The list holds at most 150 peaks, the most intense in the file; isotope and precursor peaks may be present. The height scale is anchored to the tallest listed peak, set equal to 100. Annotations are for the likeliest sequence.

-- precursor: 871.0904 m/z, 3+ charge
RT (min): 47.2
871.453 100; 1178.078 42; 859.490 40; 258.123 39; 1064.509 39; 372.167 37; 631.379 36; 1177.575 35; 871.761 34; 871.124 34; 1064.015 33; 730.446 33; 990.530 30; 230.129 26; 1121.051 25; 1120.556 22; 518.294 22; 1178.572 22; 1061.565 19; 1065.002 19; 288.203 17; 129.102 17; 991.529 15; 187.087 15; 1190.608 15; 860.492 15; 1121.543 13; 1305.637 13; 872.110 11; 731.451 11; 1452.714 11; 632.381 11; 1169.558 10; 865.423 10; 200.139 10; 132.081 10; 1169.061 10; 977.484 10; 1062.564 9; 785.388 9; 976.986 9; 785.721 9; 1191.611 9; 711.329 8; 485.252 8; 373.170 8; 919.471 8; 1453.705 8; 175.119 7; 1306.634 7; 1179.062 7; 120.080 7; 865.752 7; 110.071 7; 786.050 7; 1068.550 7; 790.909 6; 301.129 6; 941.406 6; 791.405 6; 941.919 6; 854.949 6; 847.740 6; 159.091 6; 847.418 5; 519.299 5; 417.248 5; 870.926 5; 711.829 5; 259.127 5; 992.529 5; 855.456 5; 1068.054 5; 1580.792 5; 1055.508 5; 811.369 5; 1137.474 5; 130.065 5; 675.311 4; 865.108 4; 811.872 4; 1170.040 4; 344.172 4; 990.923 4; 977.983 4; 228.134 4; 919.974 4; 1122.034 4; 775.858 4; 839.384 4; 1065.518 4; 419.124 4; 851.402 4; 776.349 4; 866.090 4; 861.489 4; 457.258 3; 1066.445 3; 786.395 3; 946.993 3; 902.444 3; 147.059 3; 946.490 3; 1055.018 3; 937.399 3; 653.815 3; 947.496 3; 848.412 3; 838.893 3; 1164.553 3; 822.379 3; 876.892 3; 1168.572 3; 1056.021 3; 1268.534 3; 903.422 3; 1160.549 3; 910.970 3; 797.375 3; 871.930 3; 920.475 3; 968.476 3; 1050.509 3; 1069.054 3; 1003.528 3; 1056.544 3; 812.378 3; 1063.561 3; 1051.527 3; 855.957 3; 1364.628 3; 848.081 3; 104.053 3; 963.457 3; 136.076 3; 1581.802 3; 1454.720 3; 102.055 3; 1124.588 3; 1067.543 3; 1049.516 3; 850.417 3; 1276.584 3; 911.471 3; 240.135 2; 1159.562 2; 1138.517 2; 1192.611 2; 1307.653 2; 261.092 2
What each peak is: 102.06 (imm(E)), 104.05 (imm(M)), 120.08 (imm(F)), 159.09 (imm(W)), 175.12 (y1+), 200.14 (internal NL-CO), 228.13 (internal NL), 230.13 (a2+), 258.12 (b2+), 259.13 (b2+ iso1), 261.09 (internal ME), 288.20 (y2+), 301.13 (internal WN), 344.17 (a3+), 372.17 (b3+), 373.17 (internal DEK), 417.25 (y3+), 419.12 (internal C[Propionamide]DE), 457.26 (a4+), 485.25 (b4+), 518.29 (y4+), 519.30 (y4+ iso1), 631.38 (y5+), 632.38 (y5+ iso1), 653.82 (b10++), 711.33 (b11++), 711.83 (b11++ iso1), 730.45 (y6+), 731.45 (y6+ iso1), 775.86 (b12++), 785.39 (y19+++), 785.72 (y19+++ iso1), 786.05 (y19+++ iso2), 790.91 (y13++), 791.41 (y13++ iso1), 811.37 (b13++), 811.87 (b13++ iso1), 812.38 (b13++ iso2), 854.95 (y14++), 855.46 (y14++ iso1), 855.96 (y14++ iso2), 859.49 (y7+), 860.49 (y7+ iso1), 861.49 (y7+ iso2), 865.42 (precursor-NH3+++), 865.75 (precursor-NH3+++ iso1), 866.09 (precursor-NH3+++ iso2), 876.89 (b14++), 910.97 (y15-NH3++), 911.47 (y15-NH3++ iso1), 919.47 (y15++), 919.97 (y15++ iso1), 920.48 (y15++ iso2), 941.41 (b15++), 968.48 (y16-NH3++), 976.99 (y16++), 977.48 (y16++ iso1), 977.98 (y16++ iso2), 990.53 (y8+), 991.53 (y8+ iso1), 992.53 (y8+ iso2), 1055.51 (y17-NH3++), 1061.57 (y9+), 1062.56 (y9+ iso1), 1063.56 (y9+ iso2), 1064.02 (y17++), 1064.51 (y17++ iso1), 1065.00 (y17++ iso2), 1120.56 (y18++), 1121.05 (y18++ iso1), 1121.54 (y18++ iso2), 1122.03 (y18++ iso3), 1159.56 (b9+), 1168.57 (y19-H2O++), 1169.06 (y19-NH3++), 1169.56 (y19-NH3++ iso1), 1177.58 (y19++), 1178.08 (y19++ iso1), 1178.57 (y19++ iso2), 1190.61 (y10+), 1191.61 (y10+ iso1), 1192.61 (y10+ iso2), 1305.64 (y11+), 1306.63 (y11+ iso1), 1452.71 (y12+), 1580.79 (y13+), 1581.80 (y13+ iso1)
Peptide call: AWNLC[Propionamide]DEKKFDEAMEVLTELR
Confidence: 90%
Alternatives: none found
PTMs: propionamide on C5; Formula: C114H179N29O37S2; Theoretical neutral mass: 2610.2458 Da; Mass error: +1.4 ppm; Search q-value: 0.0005; Protein: Uncharacterized protein (Amuc_1473, B2UL22); Location: 329-349; Neutral mass: 2610.249 Da

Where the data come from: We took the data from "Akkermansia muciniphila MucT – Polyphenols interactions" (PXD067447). The sample analysed here came from Akkermansia muciniphila ATCC BAA-835. Experimental condition: strain: MucT (ATCC BAA-835); material: cells; medium: basal medium; treatment: vehicle control; time: 12 h. Digestion was done with trypsin. Instrument: Orbitrap Exploris 480; fragmentation: HCD.